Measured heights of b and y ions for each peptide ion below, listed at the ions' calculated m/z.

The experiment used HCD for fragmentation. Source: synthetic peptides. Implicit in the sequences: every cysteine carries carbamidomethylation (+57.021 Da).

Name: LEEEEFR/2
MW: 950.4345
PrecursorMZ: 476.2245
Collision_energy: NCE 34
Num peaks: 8
175.119 31 y1
243.134 32 b2
322.187 40 y2
372.177 5 b3
451.230 22 y3
580.273 28 y4
709.315 100 y5
838.358 53 y6

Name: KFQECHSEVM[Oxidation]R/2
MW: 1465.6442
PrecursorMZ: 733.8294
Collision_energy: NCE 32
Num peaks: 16
175.119 27 y1
276.171 21 b2
322.154 14 y2
404.229 24 b3
533.272 26 b4
596.248 29 y9++
637.297 44 y5
669.782 100 y10++
693.302 79 b5
774.356 49 y6
830.361 26 b6
934.387 65 y7
1046.436 23 b8
1063.430 51 y8
1191.488 51 y9
1338.557 21 y10

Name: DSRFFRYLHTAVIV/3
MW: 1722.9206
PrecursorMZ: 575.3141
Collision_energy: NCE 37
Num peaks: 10
118.086 15 y1
231.170 15 y2
359.167 3 b3
405.206 2 b6++
543.280 15 b8++
611.809 33 b9++
662.333 28 b10++
697.852 100 b11++
747.386 40 b12++
803.928 3 b13++

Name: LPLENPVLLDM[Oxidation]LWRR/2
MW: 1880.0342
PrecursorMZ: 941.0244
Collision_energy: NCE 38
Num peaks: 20
175.119 76 y1
211.144 100 b2
324.228 19 b3
331.220 4 y2
453.271 30 b4
503.269 2 y7++
517.299 4 y3
567.314 31 b5
630.383 6 y4
657.871 4 y10++
664.366 7 b6
714.893 5 y11++
763.435 15 b7
777.419 10 y5
876.519 8 b8
884.482 3 y14++
892.446 3 y6
1104.630 9 b10
1314.735 3 y10
1364.749 7 b12

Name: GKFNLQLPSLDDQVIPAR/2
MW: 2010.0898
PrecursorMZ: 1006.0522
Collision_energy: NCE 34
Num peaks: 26
175.119 6 y1
186.124 8 b2
246.156 1 y2
333.192 5 b3
343.209 25 y3
447.235 4 b4
456.293 6 y4
555.361 2 y5
557.299 2 y10++
560.319 7 b5
605.825 1 y11++
683.420 24 y6
688.378 5 b6
798.447 18 y7
801.462 8 b7
913.474 5 y8
913.494 5 y16++
1026.558 2 y9
1113.590 5 y10
1210.643 100 y11
1323.727 24 y12
1328.684 1 b12
1451.785 12 y13
1564.869 7 y14
1678.912 4 y15
1825.981 1 y16

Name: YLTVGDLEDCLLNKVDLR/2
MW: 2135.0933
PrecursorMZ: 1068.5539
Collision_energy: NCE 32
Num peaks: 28
175.119 24 y1
277.155 41 b2
288.203 100 y2
378.202 42 b3
403.230 19 y3
502.298 10 y4
623.335 4 y10++
630.393 12 y5
649.319 10 b6
744.436 43 y6
801.911 4 y13++
830.422 37 y14++
857.520 21 y7
879.956 26 y15++
930.480 41 y16++
970.604 7 y8
987.022 9 y17++
1006.473 7 b9
1130.635 32 y9
1245.662 39 y10
1374.705 38 y11
1487.789 25 y12
1602.816 16 y13
1659.837 66 y14
1758.906 12 y15
1848.905 13 b16
1859.953 15 y16
1961.989 4 b17

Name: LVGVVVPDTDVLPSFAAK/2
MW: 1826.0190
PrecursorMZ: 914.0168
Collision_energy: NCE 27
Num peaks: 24
147.113 1 y1
213.160 10 b2
218.150 1 y2
270.181 17 b3
289.187 2 y3
369.250 39 b4
436.255 1 y4
468.318 63 b5
567.386 24 b6
620.340 26 y6
630.827 10 y12++
664.439 1 b7
680.361 6 y13++
733.424 6 y7
832.493 3 y8
947.520 2 y9
995.541 1 b10
1048.567 3 y10
1163.594 2 y11
1207.693 1 b12
1260.647 100 y12
1359.715 20 y13
1458.784 14 y14
1614.874 1 y16

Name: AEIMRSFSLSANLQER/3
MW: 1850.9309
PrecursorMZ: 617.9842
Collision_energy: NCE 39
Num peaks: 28
175.119 86 y1
201.087 56 b2
304.162 19 y2
314.171 13 b3
330.177 3 y5++
432.220 44 y3
465.754 18 y8++
545.304 36 y4
561.784 3 b10++
597.303 3 b11++
601.313 15 b5
659.347 82 y5
688.345 12 b6
704.371 20 y12++
730.384 55 y6
769.891 15 y13++
817.416 100 y7
826.433 43 y14++
835.413 18 b7
890.954 6 y15++
922.445 44 b8
930.500 13 y8
1017.532 13 y9
1035.529 11 b9
1122.561 6 b10
1164.601 4 y10
1251.633 5 y11
1307.641 3 b12

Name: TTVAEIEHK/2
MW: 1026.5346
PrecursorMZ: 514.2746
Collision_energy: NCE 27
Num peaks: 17
147.113 5 y1
203.103 51 b2
302.171 9 b3
328.174 1 y5++
363.693 4 y6++
373.208 6 b4
413.227 49 y7++
463.751 19 y8++
502.251 3 b5
526.298 15 y4
615.335 1 b6
655.341 29 y5
726.378 100 y6
744.377 1 b7
825.446 95 y7
881.436 3 b8
926.494 5 y8

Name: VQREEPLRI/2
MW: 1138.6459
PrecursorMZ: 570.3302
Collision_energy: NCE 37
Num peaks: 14
132.102 9 y1
228.134 21 b2
288.203 6 y2
321.664 14 b5++
370.190 24 b6++
384.235 15 b3
498.340 68 y4
504.783 27 b8++
513.278 17 b4
520.796 4 y8++
627.382 21 y5
642.321 100 b5
756.425 35 y6
852.457 44 b7

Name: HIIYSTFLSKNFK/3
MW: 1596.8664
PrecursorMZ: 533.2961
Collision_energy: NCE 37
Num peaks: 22
147.113 36 y1
251.150 92 b2
294.181 19 y2
312.179 10 y5++
364.234 60 b3
368.721 8 y6++
408.224 52 y3
492.779 4 y8++
527.298 41 b4
536.319 21 y4
614.330 15 b5
617.827 4 y10++
623.351 100 y5
674.369 5 y11++
715.377 18 b6
736.435 67 y6
862.446 12 b7
883.504 25 y7
975.530 7 b8
984.551 7 y8
1071.583 15 y9
1234.647 4 y10

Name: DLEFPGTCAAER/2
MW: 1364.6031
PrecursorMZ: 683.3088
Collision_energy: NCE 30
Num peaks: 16
175.119 2 y1
229.118 34 b2
304.162 1 y2
358.161 37 b3
375.199 1 y3
431.198 36 y8++
446.236 2 y4
504.732 13 y9++
505.229 7 b4
602.282 1 b5
606.266 4 y5
707.314 3 y6
764.336 10 y7
861.388 100 y8
1008.457 15 y9
1137.499 5 y10

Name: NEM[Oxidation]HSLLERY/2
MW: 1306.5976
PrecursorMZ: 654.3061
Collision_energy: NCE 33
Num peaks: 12
182.081 26 y1
244.093 28 b2
338.182 17 y2
391.128 24 b3
459.246 33 y7++
467.225 20 y3
532.763 32 y8++
580.309 29 y4
693.393 36 y5
780.425 100 y6
917.484 74 y7
1064.519 13 y8

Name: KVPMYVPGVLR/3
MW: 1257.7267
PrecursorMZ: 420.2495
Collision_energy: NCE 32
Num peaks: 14
175.119 12 y1
228.171 2 b2
271.176 44 y5++
288.203 3 y2
320.711 1 y6++
325.223 1 b3
387.271 5 y3
444.293 37 y4
456.264 10 b4
541.346 100 y5
619.327 14 b5
640.414 2 y6
718.396 1 b6
803.477 1 y7